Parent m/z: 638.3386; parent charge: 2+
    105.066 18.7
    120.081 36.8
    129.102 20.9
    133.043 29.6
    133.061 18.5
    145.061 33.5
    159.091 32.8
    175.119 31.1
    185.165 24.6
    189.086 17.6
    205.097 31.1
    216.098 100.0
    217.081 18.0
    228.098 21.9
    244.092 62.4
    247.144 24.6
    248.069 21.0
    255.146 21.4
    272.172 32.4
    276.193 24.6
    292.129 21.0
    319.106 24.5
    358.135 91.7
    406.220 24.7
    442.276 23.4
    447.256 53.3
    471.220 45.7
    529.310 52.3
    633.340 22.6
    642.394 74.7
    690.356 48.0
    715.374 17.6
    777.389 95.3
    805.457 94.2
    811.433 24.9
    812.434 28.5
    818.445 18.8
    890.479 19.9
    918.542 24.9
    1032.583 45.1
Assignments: 175.119: y1 +R | 272.172: y2 +P | 442.276: y4 +GL | 529.310: y5 +S | 642.394: y6 +I | 805.457: y7 +Y | 918.542: y8 +L | 1032.583: y9 +N | 244.092: b2 +[Carbamidomethyl]-DA | 358.135: b3 +N | 471.220: b4 +L | 255.146: y2-NH3 | 145.061: a1 | 216.098: a2
ID: [Carbamidomethyl]-DANLYISGLPR [medium, 65%]; else D[Carbamidomethyl]ANLYISGLPR [very low, 10%]
Observed mass: 1274.663 Da

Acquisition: Biological source: Homo sapiens. Enzymatic digestion was performed using trypsin. The fragmentation method was HCD, and the measurements were made on Q Exactive HF.